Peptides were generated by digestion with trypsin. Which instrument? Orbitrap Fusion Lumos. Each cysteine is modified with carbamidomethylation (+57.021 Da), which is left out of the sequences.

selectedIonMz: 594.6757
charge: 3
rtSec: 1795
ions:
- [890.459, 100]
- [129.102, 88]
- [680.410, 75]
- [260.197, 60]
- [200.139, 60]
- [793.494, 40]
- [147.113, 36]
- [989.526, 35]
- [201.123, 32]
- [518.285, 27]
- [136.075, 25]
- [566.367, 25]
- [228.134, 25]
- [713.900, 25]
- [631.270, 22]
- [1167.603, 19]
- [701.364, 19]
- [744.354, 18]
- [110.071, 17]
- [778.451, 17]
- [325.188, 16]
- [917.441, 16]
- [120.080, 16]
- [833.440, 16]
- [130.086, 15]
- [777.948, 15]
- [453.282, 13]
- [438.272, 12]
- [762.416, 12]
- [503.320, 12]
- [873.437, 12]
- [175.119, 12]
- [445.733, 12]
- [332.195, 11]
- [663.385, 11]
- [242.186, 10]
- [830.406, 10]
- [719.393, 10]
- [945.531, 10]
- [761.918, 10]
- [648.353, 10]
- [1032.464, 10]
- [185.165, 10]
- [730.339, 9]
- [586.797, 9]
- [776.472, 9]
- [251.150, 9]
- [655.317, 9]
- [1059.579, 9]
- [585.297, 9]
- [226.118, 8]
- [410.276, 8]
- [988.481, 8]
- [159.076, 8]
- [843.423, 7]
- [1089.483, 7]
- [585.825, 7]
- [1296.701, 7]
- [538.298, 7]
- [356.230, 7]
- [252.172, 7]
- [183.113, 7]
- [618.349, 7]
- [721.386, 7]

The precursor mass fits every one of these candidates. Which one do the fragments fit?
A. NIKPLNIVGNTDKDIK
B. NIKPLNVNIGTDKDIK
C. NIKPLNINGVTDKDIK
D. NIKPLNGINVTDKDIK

Which one? A, NIKPLNIVGNTDKDIK. How many b and y ions match? 18 for A, 13 for B, 15 for C and 13 for D.

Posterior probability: 0.99
Peak assignments: 129.102 [y1-H2O], 130.086 [y1-NH3], 147.113 [y1], 200.139 [a2], 228.134 [b2], 242.186 [y2-H2O], 260.197 [y2], 325.188 [internal PLN], 332.195 [b6-NH3^2], 356.230 [b3], 438.272 [b8-NH3^2], 445.733 [y8^2], 453.282 [b4], 503.320 [y4], 566.367 [b5], 618.349 [y5], 663.385 [b6-NH3], 680.410 [b6], 713.900 [y13^2], 719.393 [y6], 761.918 [b14^2], 762.416 [b14^2 iso1], 776.472 [b7-NH3], 777.948 [y14^2], 778.451 [y14^2 iso1], 793.494 [b7], 833.440 [y7], 873.437 [y8-NH3], 890.459 [y8], 989.526 [y9]